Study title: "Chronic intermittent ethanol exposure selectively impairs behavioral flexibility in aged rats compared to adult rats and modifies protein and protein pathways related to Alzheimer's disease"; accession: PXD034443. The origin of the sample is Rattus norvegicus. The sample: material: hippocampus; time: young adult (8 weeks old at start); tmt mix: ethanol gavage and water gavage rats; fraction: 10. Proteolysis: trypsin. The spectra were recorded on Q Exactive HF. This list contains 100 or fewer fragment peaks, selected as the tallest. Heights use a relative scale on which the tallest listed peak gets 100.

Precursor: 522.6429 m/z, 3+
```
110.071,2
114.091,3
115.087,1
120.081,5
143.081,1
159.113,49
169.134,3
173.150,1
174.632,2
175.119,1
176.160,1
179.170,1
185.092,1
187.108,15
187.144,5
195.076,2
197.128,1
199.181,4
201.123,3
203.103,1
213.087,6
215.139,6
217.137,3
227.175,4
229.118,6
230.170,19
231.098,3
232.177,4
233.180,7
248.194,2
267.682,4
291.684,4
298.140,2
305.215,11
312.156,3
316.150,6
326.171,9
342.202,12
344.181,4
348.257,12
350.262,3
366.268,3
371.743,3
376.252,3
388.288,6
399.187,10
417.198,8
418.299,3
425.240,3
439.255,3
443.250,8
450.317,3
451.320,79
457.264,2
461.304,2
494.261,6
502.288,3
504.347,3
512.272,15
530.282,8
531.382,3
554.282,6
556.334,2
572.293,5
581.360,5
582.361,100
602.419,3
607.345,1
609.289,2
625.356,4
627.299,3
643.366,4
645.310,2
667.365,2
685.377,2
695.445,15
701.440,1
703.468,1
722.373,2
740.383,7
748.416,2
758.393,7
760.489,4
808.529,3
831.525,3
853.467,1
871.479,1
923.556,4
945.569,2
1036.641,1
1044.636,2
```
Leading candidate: SVETLLDLIMK(tmtpro) 99%
Explained intensity: 71%
Cleavages seen: 9 of 10
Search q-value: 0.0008
Protein: Ras-related protein Rab-27B (Rab27b, Q99P74)
Residues: 173-183
Precursor neutral mass: 1564.907 Da
Residues the ladder does not order: S1-V2
Explained peaks: y1 (451.320) | y2 (582.361) | y2++ (291.684) | y3 (695.445) | y4 (808.529) | y5 (923.556) | y6 (1036.641) | b2 (187.108) | b3 (316.150) | b4 (417.198) | b5 (530.282) | b6 (643.366) | b7 (758.393) | b8 (871.479) | b3-H2O (298.140) | b4-H2O (399.187) | b5-H2O (512.272) | b6-H2O (625.356) | b7-H2O (740.383) | b8-H2O (853.467) | a2 (159.113) | a5 (502.288) | internal TL-CO (187.144) | internal TL-H2O (197.128) | internal LL-CO (199.181) | internal VE-CO (201.123) | internal ET-CO (203.103) | internal ET-H2O (213.087) | internal TL (215.139) | internal LL (227.175) | internal VE (229.118) | internal ET (231.098) | internal ETL-H2O (326.171) | internal LLD (342.202) | internal ETL (344.181) | internal VETL (443.250) | internal ETLL (457.264) | cleaved tag (305.215)